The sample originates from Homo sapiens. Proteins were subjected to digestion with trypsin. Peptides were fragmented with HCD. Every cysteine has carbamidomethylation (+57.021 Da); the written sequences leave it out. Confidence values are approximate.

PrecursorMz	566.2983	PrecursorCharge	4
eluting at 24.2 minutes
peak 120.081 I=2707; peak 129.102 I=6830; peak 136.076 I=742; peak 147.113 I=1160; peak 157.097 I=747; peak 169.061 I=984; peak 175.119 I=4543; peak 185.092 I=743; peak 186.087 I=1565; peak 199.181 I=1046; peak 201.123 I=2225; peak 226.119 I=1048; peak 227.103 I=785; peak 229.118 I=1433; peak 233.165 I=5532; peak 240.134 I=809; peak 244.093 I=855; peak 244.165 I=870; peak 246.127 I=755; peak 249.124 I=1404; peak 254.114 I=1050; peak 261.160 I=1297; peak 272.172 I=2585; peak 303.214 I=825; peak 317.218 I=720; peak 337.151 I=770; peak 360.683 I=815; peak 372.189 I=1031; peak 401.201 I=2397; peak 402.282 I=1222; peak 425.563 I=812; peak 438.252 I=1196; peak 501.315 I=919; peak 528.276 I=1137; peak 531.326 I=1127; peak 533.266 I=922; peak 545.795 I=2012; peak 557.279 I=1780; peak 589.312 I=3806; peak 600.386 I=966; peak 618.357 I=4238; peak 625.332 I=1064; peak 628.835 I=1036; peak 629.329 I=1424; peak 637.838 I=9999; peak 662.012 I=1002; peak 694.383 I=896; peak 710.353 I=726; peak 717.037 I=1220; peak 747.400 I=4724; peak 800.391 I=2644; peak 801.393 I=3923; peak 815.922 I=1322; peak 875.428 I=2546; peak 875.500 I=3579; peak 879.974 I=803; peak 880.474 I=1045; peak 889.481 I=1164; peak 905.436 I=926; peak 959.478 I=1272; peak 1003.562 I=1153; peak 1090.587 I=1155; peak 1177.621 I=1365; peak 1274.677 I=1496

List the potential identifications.
LFENKENLPSSQKESEVKR
Reliability: 99%

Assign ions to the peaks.
637.838 → y11^2+
233.165 → a2
747.400 → y6
175.119 → y1
618.357 → y5
589.312 → y10^2+
875.500 → y7
120.081 → F immonium
875.428 → b7
201.123 → int EV-28
545.795 → y9^2+
1274.677 → y11
229.118 → int EV
629.329 → y11-17^2+
1177.621 → y10
815.922 → y14^2+
261.160 → b2
402.282 → y3
717.037 → y18^3+
438.252 → y7^2+
1090.587 → y9
1003.562 → y8
528.276 → int PSSQK
531.326 → y4
880.474 → y15^2+ isotope
628.835 → y11-18^2+
372.189 → b3-18
694.383 → y12^2+
244.093 → int EN
303.214 → y2
425.563 → y11^3+
879.974 → y15^2+
157.097 → int PS-28
185.092 → int PS

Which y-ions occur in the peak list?
y1, y2, y3, y4, y5, y6, y7, y8, y9, y10, y11, y12, y14, y15 and y18.

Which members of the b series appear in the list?
b2 and b7.